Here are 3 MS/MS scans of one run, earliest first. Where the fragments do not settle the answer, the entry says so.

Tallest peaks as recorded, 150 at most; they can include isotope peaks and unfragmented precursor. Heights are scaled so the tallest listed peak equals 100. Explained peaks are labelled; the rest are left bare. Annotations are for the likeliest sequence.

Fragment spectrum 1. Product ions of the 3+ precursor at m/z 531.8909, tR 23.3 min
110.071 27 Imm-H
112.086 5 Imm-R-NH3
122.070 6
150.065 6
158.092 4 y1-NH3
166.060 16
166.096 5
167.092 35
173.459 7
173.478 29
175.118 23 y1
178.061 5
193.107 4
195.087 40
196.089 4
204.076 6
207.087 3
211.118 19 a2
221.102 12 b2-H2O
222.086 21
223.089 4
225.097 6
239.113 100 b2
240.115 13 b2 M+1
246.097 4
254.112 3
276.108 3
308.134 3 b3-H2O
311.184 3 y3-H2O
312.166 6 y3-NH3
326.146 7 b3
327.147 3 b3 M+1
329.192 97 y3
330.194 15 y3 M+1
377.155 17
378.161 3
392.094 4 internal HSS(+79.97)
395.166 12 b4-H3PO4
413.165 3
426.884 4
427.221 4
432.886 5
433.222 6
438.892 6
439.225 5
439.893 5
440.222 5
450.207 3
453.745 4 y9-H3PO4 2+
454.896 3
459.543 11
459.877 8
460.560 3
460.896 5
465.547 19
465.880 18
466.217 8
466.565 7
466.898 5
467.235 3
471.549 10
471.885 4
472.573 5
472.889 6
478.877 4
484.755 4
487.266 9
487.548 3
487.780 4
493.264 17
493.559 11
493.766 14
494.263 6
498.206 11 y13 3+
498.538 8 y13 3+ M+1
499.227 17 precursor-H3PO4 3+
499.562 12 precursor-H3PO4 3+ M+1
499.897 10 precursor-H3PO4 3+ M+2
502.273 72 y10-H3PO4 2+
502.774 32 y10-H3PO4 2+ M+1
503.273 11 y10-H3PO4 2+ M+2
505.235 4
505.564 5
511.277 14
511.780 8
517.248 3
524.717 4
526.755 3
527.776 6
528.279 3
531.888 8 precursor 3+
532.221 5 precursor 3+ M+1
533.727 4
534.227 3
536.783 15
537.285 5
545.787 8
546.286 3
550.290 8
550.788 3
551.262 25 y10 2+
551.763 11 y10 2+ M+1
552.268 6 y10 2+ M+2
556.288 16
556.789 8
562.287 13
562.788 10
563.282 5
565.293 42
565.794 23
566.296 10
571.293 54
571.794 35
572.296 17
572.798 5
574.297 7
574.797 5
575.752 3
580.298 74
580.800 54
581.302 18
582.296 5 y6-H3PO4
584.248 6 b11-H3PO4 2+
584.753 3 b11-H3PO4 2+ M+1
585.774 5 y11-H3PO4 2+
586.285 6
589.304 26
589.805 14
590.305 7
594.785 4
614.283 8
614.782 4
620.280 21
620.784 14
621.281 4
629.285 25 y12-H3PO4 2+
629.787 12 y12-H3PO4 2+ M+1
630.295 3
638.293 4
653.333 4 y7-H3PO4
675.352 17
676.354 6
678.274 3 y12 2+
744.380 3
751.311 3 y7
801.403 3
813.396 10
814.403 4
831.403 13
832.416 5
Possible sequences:
#1 THSS(+79.97)PPRAPSS(+79.97)PGR [70%]
#2 THSS(+79.97)PPRAPS(+79.97)SPGR [25%]
The doubt is over which residue is modified.

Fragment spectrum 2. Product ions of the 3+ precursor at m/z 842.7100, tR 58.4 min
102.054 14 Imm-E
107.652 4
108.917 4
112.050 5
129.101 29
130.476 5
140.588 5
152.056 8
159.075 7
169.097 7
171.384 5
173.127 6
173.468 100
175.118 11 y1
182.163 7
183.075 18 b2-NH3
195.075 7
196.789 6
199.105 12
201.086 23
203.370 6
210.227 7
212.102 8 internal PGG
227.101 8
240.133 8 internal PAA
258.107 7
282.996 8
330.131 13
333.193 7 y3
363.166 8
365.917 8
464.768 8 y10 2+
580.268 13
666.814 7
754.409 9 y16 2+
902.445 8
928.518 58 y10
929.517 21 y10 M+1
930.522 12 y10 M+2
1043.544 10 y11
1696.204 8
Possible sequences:
#1 AQKEMS(+79.97)PS(+79.97)PPAAQDPGGTALVSAR [60%]

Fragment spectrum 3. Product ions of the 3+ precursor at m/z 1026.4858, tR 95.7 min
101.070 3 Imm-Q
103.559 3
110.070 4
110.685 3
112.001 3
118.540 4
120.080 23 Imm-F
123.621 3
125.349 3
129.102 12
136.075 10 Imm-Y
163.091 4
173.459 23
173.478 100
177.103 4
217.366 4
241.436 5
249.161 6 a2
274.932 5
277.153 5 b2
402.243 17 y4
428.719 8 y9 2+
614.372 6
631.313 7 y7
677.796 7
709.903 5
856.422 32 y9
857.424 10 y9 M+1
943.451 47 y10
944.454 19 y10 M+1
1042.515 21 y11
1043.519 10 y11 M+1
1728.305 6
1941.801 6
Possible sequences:
#1 IYIDS(+79.97)PTNTSISAASFSSLVSPQGGDGVAR [25%]
#2 IYIDSPTNTSISAASFS(+79.97)SLVSPQGGDGVAR [5%]
#3 IYIDSPTNTSISAASFSS(+79.97)LVSPQGGDGVAR [5%]
#4 IYIDSPTNTSISAAS(+79.97)FSSLVSPQGGDGVAR [5%]
The doubt is over which residue is modified.

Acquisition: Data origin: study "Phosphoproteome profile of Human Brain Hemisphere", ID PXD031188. The material is from Homo sapiens. Conditions of this sample: material: brain, frontal cortex; hemisphere: left; extract: TiO2 phosphopeptide enrichment. Protease: trypsin. Mass spectrometer: Orbitrap Fusion. Fragmentation method: HCD.